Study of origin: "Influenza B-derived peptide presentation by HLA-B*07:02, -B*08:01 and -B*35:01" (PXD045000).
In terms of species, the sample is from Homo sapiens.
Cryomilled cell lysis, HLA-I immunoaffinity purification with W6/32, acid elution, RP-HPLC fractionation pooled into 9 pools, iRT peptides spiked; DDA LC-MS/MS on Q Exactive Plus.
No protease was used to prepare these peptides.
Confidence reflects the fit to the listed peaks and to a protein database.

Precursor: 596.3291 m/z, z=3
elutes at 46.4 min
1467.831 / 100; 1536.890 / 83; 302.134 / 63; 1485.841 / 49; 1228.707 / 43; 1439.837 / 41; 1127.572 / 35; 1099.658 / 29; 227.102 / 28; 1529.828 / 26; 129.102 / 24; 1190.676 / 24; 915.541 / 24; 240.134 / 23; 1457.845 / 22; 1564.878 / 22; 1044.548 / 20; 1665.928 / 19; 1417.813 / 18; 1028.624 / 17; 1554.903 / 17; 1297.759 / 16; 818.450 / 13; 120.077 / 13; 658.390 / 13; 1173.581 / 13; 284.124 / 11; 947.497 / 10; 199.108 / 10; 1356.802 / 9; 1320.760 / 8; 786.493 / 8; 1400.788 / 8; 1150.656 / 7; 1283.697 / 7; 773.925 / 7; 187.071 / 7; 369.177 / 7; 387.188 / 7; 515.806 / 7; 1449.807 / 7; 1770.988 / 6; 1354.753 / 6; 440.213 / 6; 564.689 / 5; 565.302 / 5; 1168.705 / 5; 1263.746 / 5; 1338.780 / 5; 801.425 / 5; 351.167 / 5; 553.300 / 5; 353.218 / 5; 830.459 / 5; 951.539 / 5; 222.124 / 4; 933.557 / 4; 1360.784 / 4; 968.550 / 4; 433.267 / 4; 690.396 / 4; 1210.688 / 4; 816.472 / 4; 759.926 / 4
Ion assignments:
ion	m/z
y3 +PEG	302.134
y13	1400.788
y14 +E	1529.828
b3 +EKE	387.188
b12	1338.780
b13 +F	1485.841
y2-H2O	187.071
y3-H2O	284.124
b2-H2O	240.134
b3-H2O	369.177
b4-H2O	440.213
b5-H2O	553.300
b10-H2O	1150.656
b11-H2O	1263.746
b12-H2O	1320.760
b13-H2O	1467.831
b14-H2O	1564.878
a13	1457.845
Possible peptides: {"EKEAIERLKALGFPEG": "highly likely, 90%"}
Modified residues: none | Molecular formula: C80H131N21O25 | Monoisotopic mass: 1785.9625 Da | Protein match: UV excision repair protein RAD23 homolog B (RAD23B, P54727) | Protein's organism: Homo sapiens | Measured neutral mass: 1785.965 Da | Order taken from the database: E1-K2, A4-G12, P14-G16